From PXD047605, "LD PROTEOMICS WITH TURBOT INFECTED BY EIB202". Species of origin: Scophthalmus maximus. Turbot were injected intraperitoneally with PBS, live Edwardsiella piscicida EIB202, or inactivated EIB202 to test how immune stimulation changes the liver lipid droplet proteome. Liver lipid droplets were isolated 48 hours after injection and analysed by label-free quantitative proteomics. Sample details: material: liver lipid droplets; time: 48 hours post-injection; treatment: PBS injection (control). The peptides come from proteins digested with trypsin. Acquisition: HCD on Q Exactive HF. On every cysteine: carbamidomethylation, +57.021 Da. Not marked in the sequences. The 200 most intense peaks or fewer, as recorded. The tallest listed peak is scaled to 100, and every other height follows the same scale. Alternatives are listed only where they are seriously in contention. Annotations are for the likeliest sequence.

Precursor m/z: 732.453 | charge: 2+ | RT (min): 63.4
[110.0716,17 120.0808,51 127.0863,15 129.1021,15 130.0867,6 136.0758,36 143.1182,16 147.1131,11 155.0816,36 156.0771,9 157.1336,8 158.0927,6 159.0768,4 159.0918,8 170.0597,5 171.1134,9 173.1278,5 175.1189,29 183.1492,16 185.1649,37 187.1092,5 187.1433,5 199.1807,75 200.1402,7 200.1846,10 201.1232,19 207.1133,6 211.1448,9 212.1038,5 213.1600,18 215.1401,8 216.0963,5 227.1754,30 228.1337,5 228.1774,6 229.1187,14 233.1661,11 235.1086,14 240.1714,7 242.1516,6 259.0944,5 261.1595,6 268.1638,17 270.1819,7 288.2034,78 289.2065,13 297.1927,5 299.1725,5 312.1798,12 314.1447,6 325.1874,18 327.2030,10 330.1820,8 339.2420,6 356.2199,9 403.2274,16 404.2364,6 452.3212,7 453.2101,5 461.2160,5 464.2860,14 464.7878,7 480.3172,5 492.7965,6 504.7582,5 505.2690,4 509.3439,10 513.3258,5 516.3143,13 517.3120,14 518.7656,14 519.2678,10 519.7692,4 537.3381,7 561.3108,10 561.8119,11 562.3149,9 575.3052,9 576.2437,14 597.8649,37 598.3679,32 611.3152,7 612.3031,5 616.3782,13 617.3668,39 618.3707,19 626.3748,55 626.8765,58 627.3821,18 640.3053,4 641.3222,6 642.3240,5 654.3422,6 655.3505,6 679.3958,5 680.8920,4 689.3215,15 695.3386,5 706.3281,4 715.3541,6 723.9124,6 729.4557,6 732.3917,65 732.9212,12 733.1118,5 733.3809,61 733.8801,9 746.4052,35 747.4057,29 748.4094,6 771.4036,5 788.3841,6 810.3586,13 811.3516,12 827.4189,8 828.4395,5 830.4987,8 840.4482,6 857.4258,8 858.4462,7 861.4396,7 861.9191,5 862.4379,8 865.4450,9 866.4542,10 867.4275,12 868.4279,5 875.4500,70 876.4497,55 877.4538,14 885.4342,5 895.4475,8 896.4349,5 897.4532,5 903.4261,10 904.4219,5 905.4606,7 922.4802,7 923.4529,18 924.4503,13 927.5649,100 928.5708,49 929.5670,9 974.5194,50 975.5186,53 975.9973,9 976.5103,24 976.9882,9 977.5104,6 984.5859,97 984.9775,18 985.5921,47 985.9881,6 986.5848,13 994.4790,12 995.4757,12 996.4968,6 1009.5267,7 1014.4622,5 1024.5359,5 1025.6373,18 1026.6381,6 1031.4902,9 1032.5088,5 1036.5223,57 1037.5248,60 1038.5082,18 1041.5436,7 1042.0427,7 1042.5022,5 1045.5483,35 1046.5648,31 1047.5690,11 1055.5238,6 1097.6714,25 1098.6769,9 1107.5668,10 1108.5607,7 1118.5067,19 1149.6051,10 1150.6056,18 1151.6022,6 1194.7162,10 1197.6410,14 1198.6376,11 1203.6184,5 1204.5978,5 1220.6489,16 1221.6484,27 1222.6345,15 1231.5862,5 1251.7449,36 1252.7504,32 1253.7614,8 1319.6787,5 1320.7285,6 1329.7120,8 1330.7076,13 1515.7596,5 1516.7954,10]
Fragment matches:
- y1 +R, 175.1189
- y2 +L, 288.2034
- y4 +QT, 517.3120
- y5 +V, 616.3782
- y6 +L, 729.4557
- y8 +PT, 927.5649
- y8++, 464.2860
- y9 +G, 984.5859
- y9++, 492.7965
- y10 +L, 1097.6714
- y11 +P, 1194.7162
- y11++, 597.8649
- y12 +G, 1251.7449
- y12++, 626.3748
- b2 +LV, 213.1600
- b3 +G, 270.1819
- b5 +PL, 480.3172
- b6 +G, 537.3381
- y1-NH3, 158.0927
- y12-H2O++, 617.3668
- a2, 185.1649
- a5, 452.3212
- a6, 509.3439
- int GPL, 268.1638
- int GPLG, 325.1874
- y2 M+1, 289.2065
- y8++ M+1, 464.7878
- y11++ M+1, 598.3679
- y12++ M+1, 626.8765
- y12++ M+2, 627.3821
- y8 M+1, 928.5708
- y8 M+2, 929.5670
- y9 M+1, 985.5921
- y10 M+1, 1098.6769
- y12 M+1, 1252.7504
- y12 M+2, 1253.7614
ID: LVGPLGPTLVQTLR - 0.99
PTMs: none
Elemental formula: C67H118N18O18
Monoisotopic mass: 1462.8871 Da
Matched intensity: 31%
Bonds covered: 10 of 13
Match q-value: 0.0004
Precursor neutral mass: 1462.891 Da